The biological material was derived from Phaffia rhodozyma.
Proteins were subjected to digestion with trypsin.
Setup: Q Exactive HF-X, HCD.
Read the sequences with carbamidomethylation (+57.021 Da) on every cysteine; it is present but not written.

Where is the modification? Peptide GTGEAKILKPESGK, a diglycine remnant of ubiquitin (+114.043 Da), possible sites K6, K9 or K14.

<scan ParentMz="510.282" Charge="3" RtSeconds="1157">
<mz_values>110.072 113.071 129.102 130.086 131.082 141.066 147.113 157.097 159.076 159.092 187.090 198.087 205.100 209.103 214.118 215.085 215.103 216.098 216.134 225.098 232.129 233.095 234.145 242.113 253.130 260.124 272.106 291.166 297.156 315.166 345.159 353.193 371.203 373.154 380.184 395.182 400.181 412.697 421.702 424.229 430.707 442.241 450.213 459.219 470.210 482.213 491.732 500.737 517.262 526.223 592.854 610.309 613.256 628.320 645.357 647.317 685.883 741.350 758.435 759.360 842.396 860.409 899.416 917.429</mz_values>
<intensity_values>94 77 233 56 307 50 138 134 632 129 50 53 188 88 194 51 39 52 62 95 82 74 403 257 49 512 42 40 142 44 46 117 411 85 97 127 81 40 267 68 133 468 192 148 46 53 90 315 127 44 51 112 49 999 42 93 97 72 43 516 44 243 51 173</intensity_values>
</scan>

K6, not K9, is consistent with y6 at 645.357 and y7 at 758.435. Modification at K6 explains y1 at 147.113, y5 at 517.262 and y7 at 758.435; modification at K14 does not. The location is K6: GTGEAK[GG]ILKPESGK.

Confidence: 98%
Identified fragments: 159.076 is b2; 131.082 is a2; 129.102 is y1-H2O; 147.113 is y1; 517.262 is y5; 685.883 is y12++; 130.086 is y1-NH3; 198.087 is b3-H2O; 216.098 is b3; 592.854 is y10++; 141.066 is b2-H2O; 758.435 is y7; 645.357 is y6; 291.166 is y3
Likely also present: TGTMWAHSK (2+, m/z 509.74): 234.145 is y2; 260.124 is b3; 371.203 is y3; 442.241 is y4; 628.320 is y5; 759.360 is y6; 860.409 is y7; 917.429 is y8